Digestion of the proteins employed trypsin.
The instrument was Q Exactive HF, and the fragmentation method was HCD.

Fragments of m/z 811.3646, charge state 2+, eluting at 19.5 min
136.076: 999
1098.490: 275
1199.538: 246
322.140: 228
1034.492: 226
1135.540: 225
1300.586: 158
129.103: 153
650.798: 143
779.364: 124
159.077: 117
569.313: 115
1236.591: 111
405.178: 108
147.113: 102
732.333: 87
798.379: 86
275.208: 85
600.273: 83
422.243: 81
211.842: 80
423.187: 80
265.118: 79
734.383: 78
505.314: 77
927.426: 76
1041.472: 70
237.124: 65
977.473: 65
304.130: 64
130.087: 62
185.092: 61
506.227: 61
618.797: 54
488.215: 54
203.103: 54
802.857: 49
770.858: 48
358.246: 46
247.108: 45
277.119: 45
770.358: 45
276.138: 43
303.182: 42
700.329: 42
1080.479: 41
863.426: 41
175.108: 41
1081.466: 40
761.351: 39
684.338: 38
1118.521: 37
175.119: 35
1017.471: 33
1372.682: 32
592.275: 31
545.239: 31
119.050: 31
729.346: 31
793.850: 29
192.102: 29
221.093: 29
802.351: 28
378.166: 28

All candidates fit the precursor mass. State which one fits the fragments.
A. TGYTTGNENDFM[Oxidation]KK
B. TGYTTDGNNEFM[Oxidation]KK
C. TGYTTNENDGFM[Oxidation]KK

A (TGYTTGNENDFM[Oxidation]KK). b and y ions matched to peaks: 17 for A, 13 for B and 13 for C.

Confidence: 99%
Labelled peaks:
129.103  y1-H2O
130.087  y1-NH3
136.076  Y immonium
147.113  y1
159.077  b2
175.108  int TT-CO
185.092  int TT-H2O
203.103  int TT
221.093  int GY
237.124  int YT-CO
247.108  int YT-H2O
265.118  int YT
275.208  y2
276.138  int M[Oxidation]K
304.130  b3-H2O
322.140  b3
358.246  y3-CH4SO
405.178  b4-H2O
422.243  y3
423.187  b4
505.314  y4-CH4SO
506.227  b5-H2O
569.313  y4
600.273  y10^2
618.797  y11-CH4SO^2
650.798  y11^2
684.338  y5
700.329  y12-CH4SO^2
732.333  y12^2
734.383  y6-CH4SO
779.364  parent-CH4SO^2
798.379  y6
802.351  parent-H2O^2
802.857  parent-NH3^2
863.426  y7-CH4SO
927.426  y7
977.473  y8-CH4SO
1034.492  y9-CH4SO
1041.472  y8
1080.479  y9-H2O
1081.466  y9-NH3
1098.490  y9
1135.540  y10-CH4SO
1199.538  y10
1236.591  y11-CH4SO
1300.586  y11